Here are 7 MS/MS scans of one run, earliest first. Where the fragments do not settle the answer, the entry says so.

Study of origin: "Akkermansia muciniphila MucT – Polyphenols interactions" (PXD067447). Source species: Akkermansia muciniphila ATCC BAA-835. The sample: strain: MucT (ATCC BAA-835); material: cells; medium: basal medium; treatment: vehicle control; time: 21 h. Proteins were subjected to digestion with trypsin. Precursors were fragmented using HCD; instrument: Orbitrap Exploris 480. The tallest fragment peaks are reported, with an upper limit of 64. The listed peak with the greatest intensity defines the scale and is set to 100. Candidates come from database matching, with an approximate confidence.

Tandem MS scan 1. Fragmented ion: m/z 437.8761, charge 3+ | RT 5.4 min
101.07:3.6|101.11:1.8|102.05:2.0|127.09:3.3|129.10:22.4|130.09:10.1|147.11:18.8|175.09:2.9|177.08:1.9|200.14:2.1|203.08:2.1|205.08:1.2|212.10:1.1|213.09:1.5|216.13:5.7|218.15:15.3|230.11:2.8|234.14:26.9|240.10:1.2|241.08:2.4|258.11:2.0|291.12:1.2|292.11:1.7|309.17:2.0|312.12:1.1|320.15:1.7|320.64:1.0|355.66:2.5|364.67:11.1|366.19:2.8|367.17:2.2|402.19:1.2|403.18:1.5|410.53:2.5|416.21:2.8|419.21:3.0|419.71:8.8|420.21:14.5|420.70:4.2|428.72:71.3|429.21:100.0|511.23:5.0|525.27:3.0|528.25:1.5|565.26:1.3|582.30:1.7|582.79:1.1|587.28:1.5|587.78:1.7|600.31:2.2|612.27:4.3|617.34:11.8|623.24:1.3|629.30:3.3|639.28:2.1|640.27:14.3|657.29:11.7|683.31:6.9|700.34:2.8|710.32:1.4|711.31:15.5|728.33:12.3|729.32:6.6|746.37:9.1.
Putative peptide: M[Oxidation]NSNDSTKNKR via the M+1 peak
Confidence: long shot, 30%
Also possible: HITDYVFSDSK - long shot, 10%
Neutral mass: 1310.606 Da (M+1 peak)
Peak annotations for the leading candidate: y9^2 525.27, y10^2 +N 582.30, p-64^3 416.21, imm K 101.11

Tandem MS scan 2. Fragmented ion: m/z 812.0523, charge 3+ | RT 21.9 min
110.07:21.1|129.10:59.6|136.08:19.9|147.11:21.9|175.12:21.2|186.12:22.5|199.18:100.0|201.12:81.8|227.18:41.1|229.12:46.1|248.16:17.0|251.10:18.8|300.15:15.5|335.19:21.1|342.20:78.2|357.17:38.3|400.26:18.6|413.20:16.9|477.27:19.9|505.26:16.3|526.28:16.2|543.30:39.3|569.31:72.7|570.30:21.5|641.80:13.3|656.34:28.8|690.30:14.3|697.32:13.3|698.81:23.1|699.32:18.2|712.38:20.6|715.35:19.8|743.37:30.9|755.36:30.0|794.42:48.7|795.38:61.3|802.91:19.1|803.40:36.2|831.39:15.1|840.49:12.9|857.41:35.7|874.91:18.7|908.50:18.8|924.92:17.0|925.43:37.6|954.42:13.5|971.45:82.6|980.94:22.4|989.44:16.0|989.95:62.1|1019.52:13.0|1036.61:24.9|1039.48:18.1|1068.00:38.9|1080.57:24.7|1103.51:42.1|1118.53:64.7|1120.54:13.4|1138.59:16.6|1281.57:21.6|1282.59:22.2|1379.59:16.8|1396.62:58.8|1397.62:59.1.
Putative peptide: DIAGVETSYDYEAAAEHGAAHKK via the M+1 peak
Confidence: very likely, 90%
Also possible: none close
Bonds covered: 7 of 22 | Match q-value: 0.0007 | Source protein: YD repeat protein (Amuc_1143, B2UR84) | Species: Akkermansia muciniphila | Neutral mass: 2433.135 Da (M+1 peak)
Peak annotations: y1 +K 147.11, y10 1019.52, y17^2 924.92, y18^2 +E 989.44, b2 +DI 229.12, b3 +A 300.15, b4 +G 357.17, y1-18 129.10, y18-17^2 980.94, b8-18 755.36, a2 201.12, imm H 110.07, imm Y 136.08, y17^2+i 925.43, y18^2+i 989.95

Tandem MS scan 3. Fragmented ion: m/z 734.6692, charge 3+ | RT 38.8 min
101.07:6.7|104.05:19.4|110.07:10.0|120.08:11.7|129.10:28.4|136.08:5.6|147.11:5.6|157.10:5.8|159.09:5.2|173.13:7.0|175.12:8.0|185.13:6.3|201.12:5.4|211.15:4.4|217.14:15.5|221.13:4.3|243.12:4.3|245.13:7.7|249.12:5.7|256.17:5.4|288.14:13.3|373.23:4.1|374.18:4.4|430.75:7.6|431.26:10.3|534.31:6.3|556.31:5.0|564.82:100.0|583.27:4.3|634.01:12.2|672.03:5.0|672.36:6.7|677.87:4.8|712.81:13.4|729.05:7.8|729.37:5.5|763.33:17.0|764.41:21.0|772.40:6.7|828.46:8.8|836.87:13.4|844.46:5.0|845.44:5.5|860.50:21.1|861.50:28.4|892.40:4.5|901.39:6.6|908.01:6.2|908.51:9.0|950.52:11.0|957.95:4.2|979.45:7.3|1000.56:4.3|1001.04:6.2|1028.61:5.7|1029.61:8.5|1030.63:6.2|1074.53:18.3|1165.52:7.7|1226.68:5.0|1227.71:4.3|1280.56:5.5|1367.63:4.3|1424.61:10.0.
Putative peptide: unknown
Neutral mass: 2200.986 Da

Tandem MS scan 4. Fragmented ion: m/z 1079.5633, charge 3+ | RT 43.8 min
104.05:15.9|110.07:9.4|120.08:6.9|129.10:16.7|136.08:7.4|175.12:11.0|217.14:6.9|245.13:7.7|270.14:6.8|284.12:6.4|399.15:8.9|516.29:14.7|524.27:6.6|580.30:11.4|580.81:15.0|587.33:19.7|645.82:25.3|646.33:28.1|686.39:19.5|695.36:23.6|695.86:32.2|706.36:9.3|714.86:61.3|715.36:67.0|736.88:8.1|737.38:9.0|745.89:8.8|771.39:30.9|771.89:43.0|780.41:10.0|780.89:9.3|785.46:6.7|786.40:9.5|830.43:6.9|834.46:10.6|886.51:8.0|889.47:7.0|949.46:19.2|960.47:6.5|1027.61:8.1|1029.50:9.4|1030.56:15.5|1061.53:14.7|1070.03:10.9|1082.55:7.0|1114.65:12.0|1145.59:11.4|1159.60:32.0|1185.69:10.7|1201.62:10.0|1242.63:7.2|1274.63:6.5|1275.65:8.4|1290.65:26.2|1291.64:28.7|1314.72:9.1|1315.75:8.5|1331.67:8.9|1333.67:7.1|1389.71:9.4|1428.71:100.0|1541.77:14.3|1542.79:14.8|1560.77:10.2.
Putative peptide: VGIGSSVGEYPLM[Oxidation]VTSVLPGEDGSTVVAGNAVR via the M+3 peak
Confidence: very likely, 90%
Also possible: none close
Bonds covered: 14 of 32 | Source protein: Prepilin-type N-terminal cleavage/methylation domain-containing protein (Amuc_0394, B2UNC1) | Species: Akkermansia muciniphila | Neutral mass: 3235.668 Da (M+3 peak)
Peak annotations: y1 +R 175.12, y5 516.29, y6 +A 587.33, y7 +V 686.39, y8 +V 785.46, y9 +T 886.51, y11 +GS 1030.56, y12 +D 1145.59, y13 +E 1274.63, y14 +G 1331.67, y15 +P 1428.71, y15^2 714.86, b9 786.40, b10 +Y 949.46, b12 +PL 1159.60, y21-17^2 1029.50, a2 129.10, internal PGE 284.12, internal PGED 399.15, imm M 104.05, imm Y 136.08, y15^2+i 715.36

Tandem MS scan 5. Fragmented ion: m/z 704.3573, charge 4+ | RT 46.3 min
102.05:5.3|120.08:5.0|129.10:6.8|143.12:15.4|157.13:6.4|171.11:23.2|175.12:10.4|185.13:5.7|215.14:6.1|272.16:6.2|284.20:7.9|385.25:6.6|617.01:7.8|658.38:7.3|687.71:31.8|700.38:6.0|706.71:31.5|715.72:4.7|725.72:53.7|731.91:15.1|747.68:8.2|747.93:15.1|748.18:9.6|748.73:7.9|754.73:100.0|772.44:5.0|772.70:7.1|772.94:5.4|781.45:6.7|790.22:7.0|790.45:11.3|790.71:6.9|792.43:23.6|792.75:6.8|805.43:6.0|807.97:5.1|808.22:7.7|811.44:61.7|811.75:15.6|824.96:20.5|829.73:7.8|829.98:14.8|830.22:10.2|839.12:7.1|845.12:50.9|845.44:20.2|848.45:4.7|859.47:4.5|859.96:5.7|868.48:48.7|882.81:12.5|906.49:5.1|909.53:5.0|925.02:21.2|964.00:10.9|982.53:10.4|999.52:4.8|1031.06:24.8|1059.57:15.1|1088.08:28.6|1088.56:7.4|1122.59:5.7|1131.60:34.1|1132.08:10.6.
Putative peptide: not identified
Neutral mass: 2813.400 Da

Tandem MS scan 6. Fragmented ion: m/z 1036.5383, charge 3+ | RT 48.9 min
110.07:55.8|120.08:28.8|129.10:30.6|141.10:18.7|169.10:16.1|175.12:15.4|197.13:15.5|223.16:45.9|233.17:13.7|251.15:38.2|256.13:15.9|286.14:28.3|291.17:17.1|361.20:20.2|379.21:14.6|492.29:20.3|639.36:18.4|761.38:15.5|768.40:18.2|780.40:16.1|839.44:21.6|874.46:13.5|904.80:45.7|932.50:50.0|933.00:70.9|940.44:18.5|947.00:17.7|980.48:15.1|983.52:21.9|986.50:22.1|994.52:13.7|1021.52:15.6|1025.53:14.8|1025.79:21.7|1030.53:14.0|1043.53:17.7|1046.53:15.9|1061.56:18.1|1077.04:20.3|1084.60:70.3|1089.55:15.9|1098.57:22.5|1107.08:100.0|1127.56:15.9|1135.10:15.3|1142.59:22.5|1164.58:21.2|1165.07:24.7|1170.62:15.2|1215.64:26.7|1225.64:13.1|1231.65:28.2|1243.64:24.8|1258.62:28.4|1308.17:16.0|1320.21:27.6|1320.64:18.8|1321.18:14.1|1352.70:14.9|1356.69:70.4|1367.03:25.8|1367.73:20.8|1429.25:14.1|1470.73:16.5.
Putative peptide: unidentified
Neutral mass: 3106.593 Da

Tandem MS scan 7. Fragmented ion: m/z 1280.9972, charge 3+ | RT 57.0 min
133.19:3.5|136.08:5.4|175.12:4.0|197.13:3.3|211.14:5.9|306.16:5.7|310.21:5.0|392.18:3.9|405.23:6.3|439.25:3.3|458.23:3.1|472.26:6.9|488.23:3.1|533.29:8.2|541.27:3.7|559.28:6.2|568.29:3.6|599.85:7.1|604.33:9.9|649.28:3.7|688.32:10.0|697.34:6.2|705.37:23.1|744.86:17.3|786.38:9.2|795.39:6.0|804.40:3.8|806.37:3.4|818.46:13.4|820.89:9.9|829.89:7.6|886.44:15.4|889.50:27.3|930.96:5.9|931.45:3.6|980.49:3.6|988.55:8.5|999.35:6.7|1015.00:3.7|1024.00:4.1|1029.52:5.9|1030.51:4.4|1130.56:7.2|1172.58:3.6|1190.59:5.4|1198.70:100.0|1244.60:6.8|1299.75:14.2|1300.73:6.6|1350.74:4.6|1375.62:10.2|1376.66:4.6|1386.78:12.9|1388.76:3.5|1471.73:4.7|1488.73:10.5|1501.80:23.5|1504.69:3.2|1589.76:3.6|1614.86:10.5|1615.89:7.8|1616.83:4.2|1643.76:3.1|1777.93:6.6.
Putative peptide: VGVCISTSGPGATNM[Oxidation]ITSIADAYLDSTPLVAITAQVMR via the M+1 peak
Confidence: very likely, 90%
Also possible: none close
Bonds covered: 22 of 37 | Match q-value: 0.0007 | Source protein: Acetolactate synthase (Amuc_1650, B2UM25) | Species: Akkermansia muciniphila | Neutral mass: 3839.970 Da (M+1 peak)
Peak annotations: y1 +R 175.12, y2 +M 306.16, y3 +V 405.23, y4 +Q 533.29, y5 +A 604.33, y6 +T 705.37, y7 +I 818.46, y8 +A 889.50, y9 +V 988.55, y11 +PL 1198.70, y11^2 599.85, y12 +T 1299.75, y13 +S 1386.78, y14 +D 1501.80, y15 +L 1614.86, y16 +Y 1777.93, b5 472.26, b6 +S 559.28, b9 +TSG 804.40, b12 +PGA 1029.52, b13 +T 1130.56, b14 +N 1244.60, b16 +M[Oxidation]I 1504.69, b6-18 541.27, b9-18 786.38, internal PL 211.14, internal PLV 310.21, internal YLD 392.18, imm Y 136.08